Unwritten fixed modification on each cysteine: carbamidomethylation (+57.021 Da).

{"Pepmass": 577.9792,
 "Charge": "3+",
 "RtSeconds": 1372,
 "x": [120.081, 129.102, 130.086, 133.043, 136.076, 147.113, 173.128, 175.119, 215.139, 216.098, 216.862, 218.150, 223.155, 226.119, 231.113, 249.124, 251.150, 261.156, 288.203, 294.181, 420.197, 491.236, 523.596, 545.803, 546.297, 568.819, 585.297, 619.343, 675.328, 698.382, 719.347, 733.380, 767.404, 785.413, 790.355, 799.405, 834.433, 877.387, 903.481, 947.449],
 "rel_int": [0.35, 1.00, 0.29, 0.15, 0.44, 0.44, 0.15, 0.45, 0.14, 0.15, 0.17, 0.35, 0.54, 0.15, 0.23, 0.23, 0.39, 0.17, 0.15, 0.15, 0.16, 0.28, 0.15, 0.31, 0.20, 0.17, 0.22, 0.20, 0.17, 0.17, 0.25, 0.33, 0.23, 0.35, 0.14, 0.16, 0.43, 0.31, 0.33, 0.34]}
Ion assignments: y(1) +K at 147.113, y(2) +A at 218.150, y(6) at 619.343, y(7) +N at 733.380, y(8) +T at 834.433, b(5) at 585.297, b(6) +L at 698.382, b(7) +S at 785.413, y(1)-H2O at 129.102, y(1)-NH3 at 130.086, b(2)-NH3 at 226.119, b(7)-H2O at 767.404
Peptide call: KNNIDLSITNTGDKAK (almost certain)
Modifications: none
Chemical formula: C72H126N22O27
Mass error: -0.3 ppm
Intensity explained: 38%
Cleavages seen: 8 of 15
Protein's organism: Giardia duodenalis
Observed mass: 1730.916 Da
Order not fixed by the main ion series: K1-D5, T11-K14

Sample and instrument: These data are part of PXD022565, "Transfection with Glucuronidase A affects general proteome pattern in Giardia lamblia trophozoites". The sample under study is from Giardia duodenalis assemblage B. Trophozoite pellets lysed in 8 M urea, reduced, alkylated, acetone precipitated, trypsin digested; 500 ng injected in triplicate on EASY-nLC 1000 C18 60 min gradient, Q Exactive HF, top-15 data-dependent acquisition. Sample conditions: strain: WBC6; material: trophozoites; genotype: wild type (untransfected); medium: modified TYI-S-33. Enzyme: trypsin. The mass spectrometer used was Q Exactive HF, with HCD as the fragmentation method.